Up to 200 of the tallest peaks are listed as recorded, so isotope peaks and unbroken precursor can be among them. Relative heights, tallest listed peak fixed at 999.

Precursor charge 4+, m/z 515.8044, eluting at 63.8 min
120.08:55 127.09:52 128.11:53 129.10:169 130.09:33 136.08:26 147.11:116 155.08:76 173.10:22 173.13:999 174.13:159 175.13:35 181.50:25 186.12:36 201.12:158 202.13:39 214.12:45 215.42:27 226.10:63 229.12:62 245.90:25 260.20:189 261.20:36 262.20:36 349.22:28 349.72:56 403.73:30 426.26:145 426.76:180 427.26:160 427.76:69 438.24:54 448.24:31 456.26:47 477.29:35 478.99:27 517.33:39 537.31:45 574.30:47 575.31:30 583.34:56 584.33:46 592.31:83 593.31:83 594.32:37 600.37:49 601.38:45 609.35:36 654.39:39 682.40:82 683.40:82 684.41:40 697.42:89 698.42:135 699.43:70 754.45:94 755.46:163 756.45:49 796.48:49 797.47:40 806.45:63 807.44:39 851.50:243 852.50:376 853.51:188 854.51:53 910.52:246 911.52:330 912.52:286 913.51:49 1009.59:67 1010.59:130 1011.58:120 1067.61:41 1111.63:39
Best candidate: TVNVRVNVLDVPGPPKDLK 0.90
Modified residues: none
Molecular formula: C92H158N26O27
Calculated mass: 2059.1790 Da
Cleavages seen: 7 of 18
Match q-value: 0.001
Protein match: Titin (TTN, A0ABM5EUM0)
Measured neutral mass: 2059.188 Da
Peak identities:
  127.09 int. PG-CO
  129.10 y1-H2O+
  130.09 y1-NH3+
  147.11 y1+
  155.08 int. PG
  173.13 a2+
  174.13 a2+ isotope
  175.13 a2+ 2nd isotope
  186.12 int. VN-CO
  201.12 b2+
  202.13 b2+ isotope
  214.12 int. VN
  229.12 int. LD
  260.20 y2+
  261.20 y2+ isotope
  349.22 y6++
  426.26 y8++
  427.26 int. VLDV
  438.24 int. PPKD
  583.34 y5-NH3+
  592.31 int. PGPPKD
  600.37 y5+
  682.40 b13++
  697.42 y6+
  754.45 y7+
  851.50 y8+

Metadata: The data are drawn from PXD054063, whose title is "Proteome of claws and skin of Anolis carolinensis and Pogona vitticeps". Species listed for the study: Anolis carolinensis and Pogona vitticeps. Experimental condition: material: back skin. Peptides were produced with trypsin as the protease. Which instrument and fragmentation? Orbitrap Exploris 480 and HCD.